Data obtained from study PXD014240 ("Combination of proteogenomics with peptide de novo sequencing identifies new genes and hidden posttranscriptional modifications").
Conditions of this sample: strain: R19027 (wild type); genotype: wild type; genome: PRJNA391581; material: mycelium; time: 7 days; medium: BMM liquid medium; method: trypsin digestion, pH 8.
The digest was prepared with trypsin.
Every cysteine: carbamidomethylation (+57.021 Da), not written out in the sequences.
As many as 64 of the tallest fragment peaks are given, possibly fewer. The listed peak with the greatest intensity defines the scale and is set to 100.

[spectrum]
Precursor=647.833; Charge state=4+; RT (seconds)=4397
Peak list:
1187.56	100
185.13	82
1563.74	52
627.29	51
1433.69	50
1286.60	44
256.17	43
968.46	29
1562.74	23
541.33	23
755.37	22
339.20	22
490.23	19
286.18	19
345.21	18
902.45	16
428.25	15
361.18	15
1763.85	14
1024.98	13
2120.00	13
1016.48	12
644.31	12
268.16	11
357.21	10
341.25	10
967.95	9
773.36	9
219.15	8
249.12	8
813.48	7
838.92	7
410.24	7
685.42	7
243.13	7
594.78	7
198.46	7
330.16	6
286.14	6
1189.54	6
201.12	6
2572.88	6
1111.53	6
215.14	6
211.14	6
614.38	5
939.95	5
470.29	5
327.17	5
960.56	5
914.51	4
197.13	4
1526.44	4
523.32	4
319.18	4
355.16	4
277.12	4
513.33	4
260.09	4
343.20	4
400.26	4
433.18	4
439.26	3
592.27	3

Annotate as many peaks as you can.
361.18 y3, 490.23 y4, 627.29 y5, 755.37 y6, 902.45 y7, 1016.48 y8, 1187.56 y10, 1286.60 y11, 1433.69 y12, 1562.74 y13, 967.95 y17^2+, 185.13 b2, 256.17 b3, 470.29 b5, 541.33 b6, 773.36 y13-NH3^2+, 523.32 b6-H2O, 197.13 int. IT-H2O, 201.12 int. SL, 215.14 int. IT, 243.13 int. LE, 249.12 int. EF-CO, 260.09 int. GDS, 268.16 int. AIT-H2O, 277.12 int. EF, 286.14 int. LGD, 286.18 int. AIT, 343.20 int. TALG, 357.21 int. AAIT

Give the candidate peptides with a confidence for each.
LAAITALGDSLEFVGNNFKHEGER - 0.95